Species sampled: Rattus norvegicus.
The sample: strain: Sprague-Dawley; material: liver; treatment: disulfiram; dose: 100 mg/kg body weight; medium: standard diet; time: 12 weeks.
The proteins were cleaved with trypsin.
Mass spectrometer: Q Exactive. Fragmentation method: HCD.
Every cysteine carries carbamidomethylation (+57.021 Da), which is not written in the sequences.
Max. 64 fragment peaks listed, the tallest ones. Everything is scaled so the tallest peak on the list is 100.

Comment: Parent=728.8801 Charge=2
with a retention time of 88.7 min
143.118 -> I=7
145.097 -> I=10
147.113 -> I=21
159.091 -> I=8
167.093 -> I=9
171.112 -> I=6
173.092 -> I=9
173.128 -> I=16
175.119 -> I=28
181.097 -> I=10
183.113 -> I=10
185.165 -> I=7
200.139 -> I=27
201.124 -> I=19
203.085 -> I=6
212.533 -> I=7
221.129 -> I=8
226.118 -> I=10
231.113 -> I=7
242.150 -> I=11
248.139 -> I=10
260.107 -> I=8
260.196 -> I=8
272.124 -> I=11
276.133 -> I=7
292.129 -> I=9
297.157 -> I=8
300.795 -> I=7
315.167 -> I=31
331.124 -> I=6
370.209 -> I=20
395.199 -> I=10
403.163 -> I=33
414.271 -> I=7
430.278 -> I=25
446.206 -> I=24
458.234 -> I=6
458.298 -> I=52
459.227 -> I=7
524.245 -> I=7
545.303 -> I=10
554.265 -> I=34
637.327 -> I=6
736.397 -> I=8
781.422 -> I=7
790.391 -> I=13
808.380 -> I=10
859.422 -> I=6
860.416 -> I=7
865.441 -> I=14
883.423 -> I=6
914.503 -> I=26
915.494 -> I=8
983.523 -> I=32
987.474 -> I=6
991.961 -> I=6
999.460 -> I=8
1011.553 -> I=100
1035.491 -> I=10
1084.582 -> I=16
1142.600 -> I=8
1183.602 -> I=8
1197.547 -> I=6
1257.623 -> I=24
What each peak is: 147.113 y1 | 260.196 y2 | 458.298 y4 | 914.503 y8 | 1011.553 y9 | 1142.600 y10 | 1257.623 y11 | 200.139 b2 | 315.167 b3 | 446.206 b4 | 999.460 b9 | 183.113 b2-17 | 297.157 b3-18 | 554.265 int(PPLMD)
Leading candidate: AKDMPPLMDPTLK
Assignment confidence: very strong, 99%
Also possible: none
Theoretical neutral mass: 1455.7466 Da
Precursor mass error: -0.6 ppm
Share of listed intensity explained: 42%
Cleavages seen: 7 of 12
Taxon: Rattus norvegicus
Residues whose order the peaks leave open: A1-K2, P6-D9, P10-T11